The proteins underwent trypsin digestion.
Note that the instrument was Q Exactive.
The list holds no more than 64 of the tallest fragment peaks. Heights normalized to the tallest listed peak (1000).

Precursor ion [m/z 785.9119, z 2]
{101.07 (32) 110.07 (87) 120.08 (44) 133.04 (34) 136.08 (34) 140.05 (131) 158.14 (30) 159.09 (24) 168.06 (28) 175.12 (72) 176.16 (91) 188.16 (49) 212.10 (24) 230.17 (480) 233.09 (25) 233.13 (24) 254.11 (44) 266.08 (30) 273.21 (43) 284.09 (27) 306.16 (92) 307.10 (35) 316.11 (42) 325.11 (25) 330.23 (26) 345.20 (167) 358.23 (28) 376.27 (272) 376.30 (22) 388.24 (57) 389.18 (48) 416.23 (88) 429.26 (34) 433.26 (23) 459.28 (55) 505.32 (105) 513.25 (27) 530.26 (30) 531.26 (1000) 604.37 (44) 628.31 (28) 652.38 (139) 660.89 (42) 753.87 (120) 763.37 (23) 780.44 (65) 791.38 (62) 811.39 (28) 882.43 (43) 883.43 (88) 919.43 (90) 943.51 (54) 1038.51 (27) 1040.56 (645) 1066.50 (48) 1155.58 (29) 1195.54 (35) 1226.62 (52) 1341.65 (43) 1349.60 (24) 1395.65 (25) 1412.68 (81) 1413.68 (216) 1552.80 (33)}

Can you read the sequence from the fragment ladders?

The neutral mass of the precursor (m/z 785.9119, 2+) is 1569.809 Da.

y-ion series, C-terminus onward, starting at 19.018 (water plus a proton):
y1 376.27: +357.25 = K(+229.16)
y2 505.32: +129.05 = E
y3 652.38: +147.06 = F
y4 780.44: +128.06 = Q
y5 943.51: +163.07 = Y
y6 1040.56: +97.05 = P
y7 1155.58: +115.02 = D
y8 1226.62: +71.04 = A
Spacing between the final y ion and MH+: 344.20 = D with the terminal +229.16

b ladder as read from the N-terminus, with a proton (1.007) as the base:
b1 345.20: +344.19 = D with the terminal +229.16
b2 416.23: +71.03 = A
b3 531.26: +115.03 = D
b4 628.31: +97.05 = P
b5 791.38: +163.07 = Y
b6 919.43: +128.05 = Q
b7 1066.50: +147.07 = F
b8 1195.54: +129.04 = E
Subtracting water and the last b ion from MH+: 357.27 = K(+229.16)

The spectrum matches (+229.16)-DADPYQFEK(+229.16), whose calculated mass is 1569.808 Da.

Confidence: 0.99
Matched peaks:
101.07,immonium Q
120.08,immonium F
136.08,immonium Y
230.17,intact tag
345.20,b1
376.27,y1
388.24,a2
389.18,int. PYQ
416.23,b2
505.32,y2
513.25,b3-18
531.26,b3
628.31,b4
652.38,y3
780.44,y4
791.38,b5
919.43,b6
943.51,y5
1038.51,a7
1040.56,y6
1066.50,b7
1155.58,y7
1195.54,b8
1226.62,y8